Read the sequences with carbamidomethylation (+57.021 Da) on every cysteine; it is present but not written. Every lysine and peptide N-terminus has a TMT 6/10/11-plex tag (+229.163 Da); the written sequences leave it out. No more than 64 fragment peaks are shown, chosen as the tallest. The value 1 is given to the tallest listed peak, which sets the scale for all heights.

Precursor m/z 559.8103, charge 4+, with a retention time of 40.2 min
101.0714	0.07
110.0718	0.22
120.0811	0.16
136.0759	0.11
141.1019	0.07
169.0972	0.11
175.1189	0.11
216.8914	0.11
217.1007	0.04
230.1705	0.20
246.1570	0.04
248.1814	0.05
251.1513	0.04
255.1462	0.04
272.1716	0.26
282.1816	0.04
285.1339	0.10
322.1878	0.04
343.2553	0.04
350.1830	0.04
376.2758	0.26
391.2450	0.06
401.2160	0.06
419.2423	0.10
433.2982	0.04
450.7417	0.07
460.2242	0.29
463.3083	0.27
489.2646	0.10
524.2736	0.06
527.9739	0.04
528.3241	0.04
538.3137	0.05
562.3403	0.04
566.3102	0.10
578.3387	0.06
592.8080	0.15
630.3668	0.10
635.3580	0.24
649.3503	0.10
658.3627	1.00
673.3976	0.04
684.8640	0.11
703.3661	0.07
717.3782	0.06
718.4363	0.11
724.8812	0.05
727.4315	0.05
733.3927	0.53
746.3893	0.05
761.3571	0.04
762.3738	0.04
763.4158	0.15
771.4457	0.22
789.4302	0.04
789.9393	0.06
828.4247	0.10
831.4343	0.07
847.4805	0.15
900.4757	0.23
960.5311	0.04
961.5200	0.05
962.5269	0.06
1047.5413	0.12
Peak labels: y1 +K at 376.28 | y2 +S at 463.31 | y3 +D at 578.34 | y4 +G at 635.36 | y5 +Q at 763.42 | y6 +H at 900.48 | y6^2 at 450.74 | y7 +F at 1047.54 | y7^2 at 524.27 | y8^2 +H at 592.81 | y9^2 +L at 649.35 | y10^2 +A at 684.86 | y11^2 +P at 733.39 | y11^3 at 489.26 | y12^2 +L at 789.94 | b2 +DD at 460.22 | b4 +VV at 658.36 | b5 +L at 771.45 | y5-17 at 746.39 | y11-17^2 at 724.88 | a4 at 630.37 | int(PA-28) at 141.10 | int(PA) at 169.10 | int(LH) at 251.15 | int(LPA) at 282.18 | int(HF) at 285.13 | int(ALH) at 322.19 | int(PALH) at 419.24 | int(PALHF) at 566.31 | int(PALHFH) at 703.37 | imm. Q at 101.07 | imm. H at 110.07 | imm. F at 120.08 | cleaved tag at 230.17
Best hit: DDVVLPALHFHQGDSK (0.99)
Elemental formula: C95[13C]8H160N24[15N]2O29
Calculated monoisotopic mass: 2235.2054 Da
Precursor mass error: +3.0 ppm
Backbone bonds with an ion: 13 of 15
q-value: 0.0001
Source protein: TBC1 domain family, member 15 (Tbc1d15, F7EZ89)
Organism: Rattus norvegicus

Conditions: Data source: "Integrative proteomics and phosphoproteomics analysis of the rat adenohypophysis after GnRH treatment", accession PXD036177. organism=Rattus norvegicus. Protease used: trypsin. Tandem mass spectra were obtained on Q Exactive HF by means of HCD fragmentation.